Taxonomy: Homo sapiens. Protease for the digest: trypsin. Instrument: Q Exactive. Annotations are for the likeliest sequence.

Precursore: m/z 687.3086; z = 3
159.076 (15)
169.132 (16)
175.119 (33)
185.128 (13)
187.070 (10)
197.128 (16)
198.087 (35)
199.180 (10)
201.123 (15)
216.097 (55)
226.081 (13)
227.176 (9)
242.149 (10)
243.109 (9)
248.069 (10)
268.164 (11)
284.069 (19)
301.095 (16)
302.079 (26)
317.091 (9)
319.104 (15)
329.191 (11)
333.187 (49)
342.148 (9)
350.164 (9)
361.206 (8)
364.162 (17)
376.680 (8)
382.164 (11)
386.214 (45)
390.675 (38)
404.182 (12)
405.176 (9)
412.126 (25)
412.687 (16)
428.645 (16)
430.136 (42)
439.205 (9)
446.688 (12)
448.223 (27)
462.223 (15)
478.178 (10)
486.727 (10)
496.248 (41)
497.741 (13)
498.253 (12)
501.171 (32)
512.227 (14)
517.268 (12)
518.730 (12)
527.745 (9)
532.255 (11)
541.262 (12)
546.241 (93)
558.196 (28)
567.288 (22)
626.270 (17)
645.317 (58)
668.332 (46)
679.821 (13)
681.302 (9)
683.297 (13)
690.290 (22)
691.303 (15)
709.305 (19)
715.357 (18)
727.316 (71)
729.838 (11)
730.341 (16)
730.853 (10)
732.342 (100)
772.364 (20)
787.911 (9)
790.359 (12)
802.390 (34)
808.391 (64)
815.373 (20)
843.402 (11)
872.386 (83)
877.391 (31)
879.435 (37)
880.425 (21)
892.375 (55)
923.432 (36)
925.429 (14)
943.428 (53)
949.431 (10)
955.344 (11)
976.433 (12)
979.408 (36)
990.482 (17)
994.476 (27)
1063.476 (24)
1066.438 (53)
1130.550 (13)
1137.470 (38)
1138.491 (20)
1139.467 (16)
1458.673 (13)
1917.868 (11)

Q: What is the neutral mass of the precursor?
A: The calculation (m/z − 1.00728) × 3 returns 2058.904 Da.

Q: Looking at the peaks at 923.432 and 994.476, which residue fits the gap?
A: The gap is 71.044, which matches alanine (A), residue mass 71.037.

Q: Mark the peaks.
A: y1 175.119, y3 329.191, y4 386.214, y5 546.241, y6 645.317, y7 732.342, y8 892.375, y8^2 446.688, y9 979.408, y10 1066.438, y11 1137.470, b4 512.227, b5 626.270, b6 727.316, b6^2 364.162, b7^2 412.687, b8 923.432, b8^2 462.223, b9 994.476, b9^2 497.741, b10^2 541.262, b6-H2O 709.305, b10-H2O^2 532.255, precursor-H2O^3 681.302, internal PVA 268.164

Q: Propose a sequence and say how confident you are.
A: {"C(+57.02)TLHNTPVASSC(+57.02)SVC(+57.02)GGPR": "near certain, 99%"}

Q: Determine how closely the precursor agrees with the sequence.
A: Theoretical m/z 687.3084; mass error +0.3 ppm.